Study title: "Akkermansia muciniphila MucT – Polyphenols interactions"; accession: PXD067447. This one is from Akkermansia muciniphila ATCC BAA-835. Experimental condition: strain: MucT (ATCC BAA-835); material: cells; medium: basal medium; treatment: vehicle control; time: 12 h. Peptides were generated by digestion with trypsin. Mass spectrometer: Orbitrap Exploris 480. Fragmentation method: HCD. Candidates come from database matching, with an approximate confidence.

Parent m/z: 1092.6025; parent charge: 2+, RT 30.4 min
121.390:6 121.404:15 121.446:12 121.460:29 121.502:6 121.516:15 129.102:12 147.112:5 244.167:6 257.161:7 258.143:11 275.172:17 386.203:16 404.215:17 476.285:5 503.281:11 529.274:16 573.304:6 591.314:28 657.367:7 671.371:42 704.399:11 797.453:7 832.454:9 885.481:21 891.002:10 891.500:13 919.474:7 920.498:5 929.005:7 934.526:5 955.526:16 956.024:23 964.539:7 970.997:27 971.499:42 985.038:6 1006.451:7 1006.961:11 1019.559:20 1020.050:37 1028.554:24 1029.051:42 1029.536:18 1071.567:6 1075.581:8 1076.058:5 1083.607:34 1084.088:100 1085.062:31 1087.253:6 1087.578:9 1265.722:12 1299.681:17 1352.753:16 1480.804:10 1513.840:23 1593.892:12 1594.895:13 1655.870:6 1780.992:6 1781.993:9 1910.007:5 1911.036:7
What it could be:
#1 KSLFDIQSPVRIEPAVEQK 99%
Elemental formula: C98H162N26O30
Calculated monoisotopic mass: 2183.1950 Da
Mass error: -2.1 ppm
Matched intensity: 64%
Bond coverage: 12 of 18
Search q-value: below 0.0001
From protein: Ancillary SecYEG translocon subunit/Cell division coordinator CpoB TPR domain-containing protein (Amuc_1056, B2UQZ7)
Species: Akkermansia muciniphila
Order taken from the database: L3-F4, P9-E13, P14-A15
Matched peaks: y1 at 147.112, y2 at 275.172, y3 at 404.215, y4 at 503.281, y6 at 671.371, y11 at 1265.722, y12 at 1352.753, y13 at 1480.804, y14 at 1593.892, y14++ at 797.453, y17++ at 985.038, y18++ at 1028.554, b4 at 476.285, b5 at 591.314, b6 at 704.399, b7 at 832.454, b8 at 919.474, b13 at 1513.840, b16 at 1780.992, b16++ at 891.002, b17++ at 955.526, b18++ at 1019.559, y1-H2O at 129.102, y2-H2O at 257.161, y2-NH3 at 258.143, y3-H2O at 386.203, y18-NH3++ at 1020.050, b5-H2O at 573.304, parent-H2O++ at 1083.607, parent-NH3++ at 1084.088, b16++ isotope at 891.500, b17++ isotope at 956.024, y18++ isotope at 1029.051, y14 isotope at 1594.895, b16 isotope at 1781.993
Apparently also in the isolation window: MGEQVLKRLEDEVKGGGNPK/2 at m/z 1092.58, with y2 at 244.167, y6 at 529.274, y7 at 657.367, y9 at 885.481, b14 at 1655.870